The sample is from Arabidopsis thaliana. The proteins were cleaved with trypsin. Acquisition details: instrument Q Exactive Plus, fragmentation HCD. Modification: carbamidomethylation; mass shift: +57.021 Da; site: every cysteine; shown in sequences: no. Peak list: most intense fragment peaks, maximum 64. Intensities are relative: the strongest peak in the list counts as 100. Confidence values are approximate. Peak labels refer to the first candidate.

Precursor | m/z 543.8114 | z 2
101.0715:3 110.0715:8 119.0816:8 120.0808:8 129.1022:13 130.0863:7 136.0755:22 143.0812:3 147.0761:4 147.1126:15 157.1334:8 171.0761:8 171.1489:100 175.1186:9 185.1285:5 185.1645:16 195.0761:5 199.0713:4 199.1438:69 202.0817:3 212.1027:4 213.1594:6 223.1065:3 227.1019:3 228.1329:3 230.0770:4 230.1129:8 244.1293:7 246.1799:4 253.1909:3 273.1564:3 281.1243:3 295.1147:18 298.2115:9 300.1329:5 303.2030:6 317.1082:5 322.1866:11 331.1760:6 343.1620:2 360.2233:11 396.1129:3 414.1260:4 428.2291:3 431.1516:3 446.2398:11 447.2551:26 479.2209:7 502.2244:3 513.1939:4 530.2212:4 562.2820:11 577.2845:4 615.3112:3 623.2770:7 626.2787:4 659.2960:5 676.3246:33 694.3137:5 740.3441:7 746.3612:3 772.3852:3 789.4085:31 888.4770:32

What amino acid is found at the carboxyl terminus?
Lysine (K).

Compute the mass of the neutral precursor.
Neutral mass = 2 × (m/z − 1.00728) = 1085.608 Da.

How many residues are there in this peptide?
11 residues long.

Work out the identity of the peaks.
171.1489: a2; 199.1438: b2; 676.3246: y7; 888.4770: y9; 789.4085: y8; 447.2551: y5; 185.1645: VL-CO internal; 147.1126: y1; 129.1022: y1-H2O; 562.2820: y6; 360.2233: y4; 298.2115: b3; 130.0863: y1-NH3; 213.1594: VL internal; 303.2030: y3; 659.2960: y7-NH3; 317.1082: NDS internal; 246.1799: y2; 230.0770: ND internal; 228.1329: LN internal; 202.0817: SGG internal; 772.3852: y8-NH3; 343.1620: LND internal

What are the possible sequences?
VVVLNDSGGVK
How sure: very strong
Could also be: none in contention

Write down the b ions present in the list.
b2 and b3.